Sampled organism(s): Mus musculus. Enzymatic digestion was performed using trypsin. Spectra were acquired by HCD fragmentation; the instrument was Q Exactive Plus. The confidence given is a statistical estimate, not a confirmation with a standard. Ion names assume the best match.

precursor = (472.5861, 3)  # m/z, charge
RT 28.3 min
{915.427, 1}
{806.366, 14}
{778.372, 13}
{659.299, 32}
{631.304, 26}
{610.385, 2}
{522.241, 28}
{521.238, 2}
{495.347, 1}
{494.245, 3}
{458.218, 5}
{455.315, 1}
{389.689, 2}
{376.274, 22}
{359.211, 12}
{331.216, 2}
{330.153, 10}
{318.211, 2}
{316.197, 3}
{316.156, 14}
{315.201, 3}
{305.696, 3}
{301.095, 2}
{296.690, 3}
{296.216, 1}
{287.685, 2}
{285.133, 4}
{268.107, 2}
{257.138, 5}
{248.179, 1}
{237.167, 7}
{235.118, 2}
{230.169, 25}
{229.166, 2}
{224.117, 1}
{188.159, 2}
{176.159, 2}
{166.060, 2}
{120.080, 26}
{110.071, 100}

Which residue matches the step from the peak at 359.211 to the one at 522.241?
They sit 163.030 apart, and that matches methionine (M) with dioxidation (residue mass 163.030).

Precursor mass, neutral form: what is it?
The expression (m/z − 1.00728) × 3 evaluates to 1414.736 Da.

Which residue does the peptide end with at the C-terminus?
Lysine (K)

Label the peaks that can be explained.
- 376.274: y1
- 237.167: y2++
- 610.385: y3
- 305.696: y3++
- 359.211: b1
- 522.241: b2
- 659.299: b3
- 330.153: b3++
- 806.366: b4
- 455.315: y2-H2O
- 331.216: a1
- 494.245: a2
- 631.304: a3
- 778.372: a4
- 235.118: internal HP
- 257.138: internal HF-CO
- 285.133: internal HF
- 301.095: internal M[Dioxidation]H
- 110.071: H immonium
- 120.080: F immonium
- 230.169: tag ion

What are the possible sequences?
[TMT6plex]-EM[Dioxidation]HFHPK[TMT6plex], high

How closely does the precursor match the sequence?
Referenced to the computed m/z of 472.5884, the error is -4.8 ppm.

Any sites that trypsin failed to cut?
Missed cleavages: none.

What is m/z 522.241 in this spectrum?
What appears at m/z 522.241 is b2, namely the first 2 residues (EM), charge 1+.